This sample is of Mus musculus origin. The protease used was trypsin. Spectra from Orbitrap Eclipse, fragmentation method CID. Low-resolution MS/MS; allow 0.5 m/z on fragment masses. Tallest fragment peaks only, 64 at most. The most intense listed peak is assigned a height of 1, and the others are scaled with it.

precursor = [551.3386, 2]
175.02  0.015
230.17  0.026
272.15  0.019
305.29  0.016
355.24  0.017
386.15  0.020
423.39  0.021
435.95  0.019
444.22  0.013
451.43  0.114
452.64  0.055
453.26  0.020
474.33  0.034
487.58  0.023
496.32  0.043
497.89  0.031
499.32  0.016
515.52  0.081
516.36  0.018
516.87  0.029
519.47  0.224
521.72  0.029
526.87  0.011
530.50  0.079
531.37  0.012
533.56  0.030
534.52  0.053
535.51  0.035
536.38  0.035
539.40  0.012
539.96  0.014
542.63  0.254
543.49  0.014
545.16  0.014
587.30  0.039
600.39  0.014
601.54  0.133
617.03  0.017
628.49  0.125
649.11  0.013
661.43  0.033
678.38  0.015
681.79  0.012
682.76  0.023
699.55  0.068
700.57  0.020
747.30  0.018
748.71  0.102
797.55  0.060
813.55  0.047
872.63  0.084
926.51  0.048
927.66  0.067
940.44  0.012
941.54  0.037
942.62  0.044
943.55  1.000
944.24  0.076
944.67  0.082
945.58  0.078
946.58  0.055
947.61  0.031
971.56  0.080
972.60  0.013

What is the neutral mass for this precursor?
Subtract 1.00728 from the m/z and multiply the result by 2: 1100.663 Da.

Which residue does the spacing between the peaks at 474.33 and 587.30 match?
They sit 112.97 apart, and that matches leucine or isoleucine (L/I) (residue mass 113.08).

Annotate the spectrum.
474.33 y4, 515.52 b2, 516.36 b2 13C, 542.63 parent-H2O++, 587.30 y5, 628.49 b3, 699.55 b4, 700.57 b4 13C, 813.55 b5, 927.66 b6

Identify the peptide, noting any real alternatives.
[+304.2071]-PLLANNR, 0.98

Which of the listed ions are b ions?
b2, b3, b4, b5 and b6.

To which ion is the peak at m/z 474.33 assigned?
Peak at m/z 474.33, assigned y4: the last 4 residues (ANNR), charge 1+.